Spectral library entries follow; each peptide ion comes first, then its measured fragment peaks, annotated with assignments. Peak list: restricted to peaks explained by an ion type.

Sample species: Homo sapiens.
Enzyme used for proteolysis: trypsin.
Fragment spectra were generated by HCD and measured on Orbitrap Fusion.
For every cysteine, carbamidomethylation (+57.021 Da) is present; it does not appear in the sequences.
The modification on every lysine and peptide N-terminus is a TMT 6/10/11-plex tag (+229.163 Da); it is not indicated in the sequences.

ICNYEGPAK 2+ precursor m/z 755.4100
(136.076,4) [immonium Y] (230.170,100) [whole tag] (275.080,4) [int(CN)] (315.258,24) [a1+] (343.253,26) [b1+] (376.275,23) [y1+]
(438.144,2) [int(CNY)] (447.316,2) [y2+] (475.288,5) [a2+] (503.283,15) [b2+] (544.365,21) [y3+] (589.331,7) [a3+]
(601.386,44) [y4+] (617.327,18) [b3+] (712.418,5) [y5-H2O+] (730.427,17) [y5+] (746.401,4) [p-H2O++] (746.897,7) [p-NH3++]
(752.394,16) [a4+] (780.389,13) [b4+] (881.433,10) [a5+] (893.490,11) [y6+] (909.433,27) [b5+] (966.448,15) [b6+]
(1007.538,6) [y7+] (1106.548,5) [a8+] (1134.549,6) [b8+] (1149.547,2) [y8-H2O+] (1167.561,17) [y8+]
Confidence: high